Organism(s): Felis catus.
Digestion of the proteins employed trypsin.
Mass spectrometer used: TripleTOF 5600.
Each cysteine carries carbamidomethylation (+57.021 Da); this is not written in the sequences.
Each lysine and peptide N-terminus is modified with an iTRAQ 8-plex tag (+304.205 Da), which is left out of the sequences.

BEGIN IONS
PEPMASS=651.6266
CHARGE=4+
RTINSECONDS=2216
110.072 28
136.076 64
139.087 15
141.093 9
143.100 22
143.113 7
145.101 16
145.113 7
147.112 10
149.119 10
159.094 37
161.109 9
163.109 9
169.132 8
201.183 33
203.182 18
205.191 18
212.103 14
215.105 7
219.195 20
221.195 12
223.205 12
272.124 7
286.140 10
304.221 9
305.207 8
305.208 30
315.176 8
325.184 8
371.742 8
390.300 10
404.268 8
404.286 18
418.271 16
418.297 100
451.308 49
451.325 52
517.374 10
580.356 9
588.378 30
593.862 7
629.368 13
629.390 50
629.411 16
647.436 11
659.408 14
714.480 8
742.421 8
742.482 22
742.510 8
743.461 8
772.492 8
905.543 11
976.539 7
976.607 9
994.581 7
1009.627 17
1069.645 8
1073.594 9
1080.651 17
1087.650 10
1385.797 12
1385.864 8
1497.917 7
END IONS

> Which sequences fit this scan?
IPNIYAIGDVVAGPM(ox)LAHK
Conf.: 99%
Next best: n/a

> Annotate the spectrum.
110.07 is Imm-H, 136.08 is Imm-Y, 272.12 is int(GDV), 286.14 is int(IGD), 390.30 is a1, 418.30 is b1, 451.33 is y1, 588.38 is y2, 629.39 is b3, 659.41 is y3, 714.48 is a4, 742.48 is b4, 772.49 is y4, 905.54 is b5, 1073.59 is y7, 1080.65 is y8-CH4SO

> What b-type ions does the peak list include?
b1, b3, b4 and b5.

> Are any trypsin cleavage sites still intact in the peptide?
No missed sites.

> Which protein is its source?
Dihydrolipoyl dehydrogenase (DLD, A0ABI7X6D9), residues 347 to 365.